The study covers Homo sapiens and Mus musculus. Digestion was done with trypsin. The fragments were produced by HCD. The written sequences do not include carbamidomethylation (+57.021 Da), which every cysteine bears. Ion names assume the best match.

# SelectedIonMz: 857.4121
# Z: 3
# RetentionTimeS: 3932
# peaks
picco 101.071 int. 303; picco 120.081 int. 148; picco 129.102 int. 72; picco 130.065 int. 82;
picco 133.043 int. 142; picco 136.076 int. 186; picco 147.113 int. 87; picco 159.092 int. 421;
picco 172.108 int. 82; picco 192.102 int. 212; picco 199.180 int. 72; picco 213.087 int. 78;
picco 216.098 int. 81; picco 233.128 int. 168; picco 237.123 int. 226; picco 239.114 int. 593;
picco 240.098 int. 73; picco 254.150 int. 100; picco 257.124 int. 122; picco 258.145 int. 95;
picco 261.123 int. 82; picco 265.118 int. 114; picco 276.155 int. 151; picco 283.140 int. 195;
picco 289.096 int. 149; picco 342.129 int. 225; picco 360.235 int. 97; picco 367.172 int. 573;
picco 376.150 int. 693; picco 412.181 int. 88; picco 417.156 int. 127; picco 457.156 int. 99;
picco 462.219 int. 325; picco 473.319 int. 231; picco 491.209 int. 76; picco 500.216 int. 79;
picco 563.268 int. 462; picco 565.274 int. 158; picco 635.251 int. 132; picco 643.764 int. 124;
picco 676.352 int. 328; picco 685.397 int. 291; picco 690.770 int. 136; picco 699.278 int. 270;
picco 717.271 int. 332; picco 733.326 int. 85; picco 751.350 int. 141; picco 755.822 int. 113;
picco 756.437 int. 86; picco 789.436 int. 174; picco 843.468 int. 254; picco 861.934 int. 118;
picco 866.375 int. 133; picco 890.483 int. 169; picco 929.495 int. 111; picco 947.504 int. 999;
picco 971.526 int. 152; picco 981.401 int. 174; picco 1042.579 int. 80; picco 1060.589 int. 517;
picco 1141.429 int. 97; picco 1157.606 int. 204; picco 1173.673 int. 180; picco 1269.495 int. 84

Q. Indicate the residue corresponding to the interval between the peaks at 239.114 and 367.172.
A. The observed gap, 128.058, agrees with the residue mass of glutamine (Q), 128.059.

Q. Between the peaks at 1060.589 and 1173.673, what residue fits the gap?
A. The observed gap, 113.084, agrees with the residue mass of leucine or isoleucine (L/I), 113.084.

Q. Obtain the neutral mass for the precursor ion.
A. The expression (m/z − 1.00728) × 3 evaluates to 2569.214 Da.

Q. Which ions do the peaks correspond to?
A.
ion	m/z
y9	947.504
b2	239.114
b3	367.172
y10	1060.589
y5	563.268
imm(W)	159.092
y6	676.352
y4	462.219
imm(Q)	101.071
b11^2+	699.278
b5^2+	283.140
y11	1173.673
b8	981.401
y7	789.436
y8	890.483
b5	565.274
y2	276.155
int CQ	289.096
imm(C(cam))	133.043
b6	751.350
b11-17^2+	690.770
b7	866.375
b10^2+	635.251
int CQQ	417.156
int QQ	257.124
b12^2+	755.822
y9-18	929.495
b9	1141.429
y2-18	258.145
y1	147.113
b10	1269.495
y10-18	1042.579
int PTWD	500.216
b8^2+	491.209
y1-18	129.102

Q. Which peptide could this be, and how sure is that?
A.
* THQPTWDDCQQLLGTLLTGEEK 0.99

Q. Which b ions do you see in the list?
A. b2, b3, b5, b6, b7, b8, b9, b10, b11 and b12.